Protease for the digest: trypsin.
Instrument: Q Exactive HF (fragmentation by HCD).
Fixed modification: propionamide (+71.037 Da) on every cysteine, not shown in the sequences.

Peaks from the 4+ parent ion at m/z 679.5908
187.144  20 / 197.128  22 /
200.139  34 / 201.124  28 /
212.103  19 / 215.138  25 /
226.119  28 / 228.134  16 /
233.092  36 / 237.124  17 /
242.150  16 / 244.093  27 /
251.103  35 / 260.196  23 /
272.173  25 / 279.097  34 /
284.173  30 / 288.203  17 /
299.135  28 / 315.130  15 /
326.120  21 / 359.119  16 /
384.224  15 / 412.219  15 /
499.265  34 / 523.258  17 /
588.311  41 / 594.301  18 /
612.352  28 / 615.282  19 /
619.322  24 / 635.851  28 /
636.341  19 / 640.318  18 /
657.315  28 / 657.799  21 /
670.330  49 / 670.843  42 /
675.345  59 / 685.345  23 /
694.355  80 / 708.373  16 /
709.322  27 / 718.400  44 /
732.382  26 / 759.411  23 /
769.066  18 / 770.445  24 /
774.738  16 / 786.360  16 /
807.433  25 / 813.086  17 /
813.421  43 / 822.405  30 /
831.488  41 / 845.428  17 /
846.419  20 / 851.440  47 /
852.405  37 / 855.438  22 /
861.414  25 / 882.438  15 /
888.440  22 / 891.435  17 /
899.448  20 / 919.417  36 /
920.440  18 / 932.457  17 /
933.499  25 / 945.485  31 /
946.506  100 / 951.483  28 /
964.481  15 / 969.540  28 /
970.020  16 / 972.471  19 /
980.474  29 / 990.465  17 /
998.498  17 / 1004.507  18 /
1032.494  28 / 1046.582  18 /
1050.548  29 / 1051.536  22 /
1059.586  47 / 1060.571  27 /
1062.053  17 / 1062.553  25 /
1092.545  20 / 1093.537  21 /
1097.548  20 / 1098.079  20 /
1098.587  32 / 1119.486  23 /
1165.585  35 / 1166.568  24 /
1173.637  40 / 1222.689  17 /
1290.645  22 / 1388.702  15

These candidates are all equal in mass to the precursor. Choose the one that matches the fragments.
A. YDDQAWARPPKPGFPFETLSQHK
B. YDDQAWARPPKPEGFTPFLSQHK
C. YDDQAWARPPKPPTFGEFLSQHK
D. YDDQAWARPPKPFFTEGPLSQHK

C

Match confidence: firm
Fragment annotation: 284.173 y2+; 499.265 y4+; 612.352 y5+; 759.411 y6+; 888.440 y7+; 945.485 y8+; 1092.545 y9+; 1290.645 y11+; 694.355 y12++; 855.438 y15++; 933.499 y16++; 1062.053 y18++; 708.373 y18+++; 774.738 y20+++; 813.086 y21+++; 851.440 y22+++; 279.097 b2+; 685.345 y12-H2O++; 251.103 a2+; 675.345 parent-NH3++++; 315.130 internal DQA; 359.119 internal DDQ; 813.421 y21+++ 13C; 1062.553 y18++ 13C